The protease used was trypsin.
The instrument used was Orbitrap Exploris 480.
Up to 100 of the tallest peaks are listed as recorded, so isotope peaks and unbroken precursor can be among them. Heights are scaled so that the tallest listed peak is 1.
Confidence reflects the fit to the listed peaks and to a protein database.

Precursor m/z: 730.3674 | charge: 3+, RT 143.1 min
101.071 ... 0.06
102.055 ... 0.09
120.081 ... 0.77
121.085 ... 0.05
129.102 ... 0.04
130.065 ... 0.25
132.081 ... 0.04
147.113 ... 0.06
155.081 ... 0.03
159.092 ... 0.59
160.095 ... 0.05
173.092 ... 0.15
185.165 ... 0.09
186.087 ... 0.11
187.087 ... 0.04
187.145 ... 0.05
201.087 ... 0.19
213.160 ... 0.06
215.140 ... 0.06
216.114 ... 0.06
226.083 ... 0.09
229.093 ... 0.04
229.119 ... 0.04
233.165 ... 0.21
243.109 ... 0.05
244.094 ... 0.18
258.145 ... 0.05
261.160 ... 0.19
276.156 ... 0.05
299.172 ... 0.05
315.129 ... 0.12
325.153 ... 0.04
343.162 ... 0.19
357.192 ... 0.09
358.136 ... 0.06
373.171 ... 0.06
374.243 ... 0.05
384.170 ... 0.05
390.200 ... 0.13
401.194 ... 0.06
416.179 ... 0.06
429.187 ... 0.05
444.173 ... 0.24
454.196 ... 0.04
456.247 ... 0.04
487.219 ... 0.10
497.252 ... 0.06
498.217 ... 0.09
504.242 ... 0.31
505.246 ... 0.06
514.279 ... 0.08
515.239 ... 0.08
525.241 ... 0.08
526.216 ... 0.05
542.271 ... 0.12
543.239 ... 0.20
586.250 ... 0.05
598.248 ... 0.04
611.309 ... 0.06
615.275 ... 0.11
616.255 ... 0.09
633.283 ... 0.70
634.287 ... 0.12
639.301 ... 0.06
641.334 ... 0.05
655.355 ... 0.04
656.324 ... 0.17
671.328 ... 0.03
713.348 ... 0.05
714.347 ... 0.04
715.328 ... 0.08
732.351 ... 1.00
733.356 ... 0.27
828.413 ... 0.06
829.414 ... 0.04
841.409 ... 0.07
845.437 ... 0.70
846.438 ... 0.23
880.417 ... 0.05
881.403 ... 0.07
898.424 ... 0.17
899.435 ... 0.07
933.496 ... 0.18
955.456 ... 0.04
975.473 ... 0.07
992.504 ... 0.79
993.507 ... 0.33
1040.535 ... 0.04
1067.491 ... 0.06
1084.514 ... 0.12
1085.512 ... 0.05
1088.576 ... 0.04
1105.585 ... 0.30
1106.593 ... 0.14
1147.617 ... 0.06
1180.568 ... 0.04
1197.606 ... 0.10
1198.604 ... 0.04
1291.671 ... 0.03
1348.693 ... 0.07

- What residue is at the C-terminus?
  Residue: lysine (K).

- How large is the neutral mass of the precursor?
  2188.080 Da, which is the difference m/z − 1.00728 multiplied by 3.

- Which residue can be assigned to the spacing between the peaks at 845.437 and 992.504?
  Taking the difference yields 147.067, in agreement with phenylalanine (F), residue mass 147.068.

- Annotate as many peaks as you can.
  - 147.11: y1 +K
- 276.16: y2 +E
- 390.20: y3 +N
- 504.24: y4 +N
- 633.28: y5 +E
- 732.35: y6 +V
- 845.44: y7 +L
- 992.50: y8 +F
- 1105.59: y9 +L
- 1291.67: y10 +W
- 1348.69: y11 +G
- 201.09: b2 +AE
- 315.13: b3 +N
- 444.17: b4 +E
- 543.24: b5 +V
- 656.32: b6 +L
- 713.35: b7 +G
- 841.41: b8 +Q
- 898.42: b9 +G
- 1084.51: b10 +W
- 1197.61: b11 +L
- 129.10: y1-H2O
- 258.15: y2-H2O
- 373.17: y3-NH3
- 187.09: y3-NH3²⁺
- 487.22: y4-NH3
- 615.28: y5-H2O
- 616.26: y5-NH3
- 715.33: y6-NH3
- 828.41: y7-NH3
- 975.47: y8-NH3
- 1088.58: y9-NH3
- 526.22: b5-NH3
- 639.30: b6-NH3
- 880.42: b9-H2O
- 881.40: b9-NH3
- 1067.49: b10-NH3
- 1180.57: b11-NH3
- 173.09: a2
- 416.18: a4
- 185.17: int(VL-CO)
- 186.09: int(GQ)
- 213.16: int(VL)
- 226.08: int(EN-H2O)
- 229.09: int(NN)
- 229.12: int(EV)
- 233.17: int(LF-CO)
- 243.11: int(GQG)
- 244.09: int(EN)
- 261.16: int(LF)
- 299.17: int(LGQ)
- 325.15: int(NEV-H2O)
- 343.16: int(NEV)
- 357.19: int(GWL)
- 358.14: int(ENN)
- 374.24: int(LFL)
- 429.19: int(GQGW)
- 456.25: int(NEVL)
- 101.07: Q immonium
- 102.06: E immonium
- 120.08: F immonium
- 159.09: W immonium
- 121.09: F immonium 13C
- 160.10: W immonium 13C
- 505.25: y4 13C
- 634.29: y5 13C
- 714.35: b7 13C
- 733.36: y6 13C
- 829.41: y7-NH3 13C
- 846.44: y7 13C
- 899.44: b9 13C
- 993.51: y8 13C
- 1085.51: b10 13C
- 1106.59: y9 13C
- 1198.60: b11 13C

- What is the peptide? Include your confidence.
  AENEVLGQGWLFLVENNEK
Reliability: almost certain

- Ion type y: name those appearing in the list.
  y1, y2, y3, y4, y5, y6, y7, y8, y9, y10 and y11.

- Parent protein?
  Small ribosomal subunit protein mS42 (RSM26, P47141), residues 143 to 161.

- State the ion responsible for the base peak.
  Peak m/z 732.351 -> y6: the last 6 residues (VENNEK), charge 1+.